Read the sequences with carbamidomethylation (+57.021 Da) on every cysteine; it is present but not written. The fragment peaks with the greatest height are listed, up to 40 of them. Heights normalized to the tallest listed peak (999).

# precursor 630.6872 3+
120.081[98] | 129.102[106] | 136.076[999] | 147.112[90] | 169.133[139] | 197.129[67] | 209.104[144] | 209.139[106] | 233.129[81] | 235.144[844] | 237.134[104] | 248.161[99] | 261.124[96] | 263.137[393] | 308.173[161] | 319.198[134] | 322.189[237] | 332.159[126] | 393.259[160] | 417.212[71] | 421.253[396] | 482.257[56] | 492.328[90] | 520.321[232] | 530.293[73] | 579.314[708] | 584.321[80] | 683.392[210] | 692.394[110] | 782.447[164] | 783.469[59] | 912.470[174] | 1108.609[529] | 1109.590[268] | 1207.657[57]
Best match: VYVIAHVPVGYLPYATK
Confidence: 99%
Also possible: nothing close
Chemical formula: C93H140N20O22 | Calculated monoisotopic mass: 1889.0451 Da | Intensity explained: 87% | Cleavages seen: 10 of 16 | Protein match: Cyclic GMP-AMP phosphodiesterase SMPDL3A (Smpdl3a, Q641Z7) | Position in protein: 244-260 | Precursor neutral mass: 1889.040 Da | Order taken from the database: V1-Y2, V3-H6, P8-V9, G10-Y11
What each peak is:
136.08  immonium Y
235.14  a2
579.31  y5
1108.61  y10
421.25  VIAH internal
263.14  b2
322.19  IAH internal
683.39  b6
912.47  y8
782.45  b7
308.17  AHV internal
209.10  AH internal
169.13  VP-CO internal
319.20  y3
332.16  PYA internal
692.39  y6
129.10  y1-H2O
209.14  HV-CO internal
237.13  HV internal
248.16  y2
261.12  PY internal
147.11  y1
233.13  PY-CO internal
530.29  PVGYL internal
417.21  PVGY internal
197.13  VP internal
1207.66  y11
482.26  y4

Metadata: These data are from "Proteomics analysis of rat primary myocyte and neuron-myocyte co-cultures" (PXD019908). Sample organism: Rattus norvegicus. Digestion: trypsin. MS instrument: Q Exactive.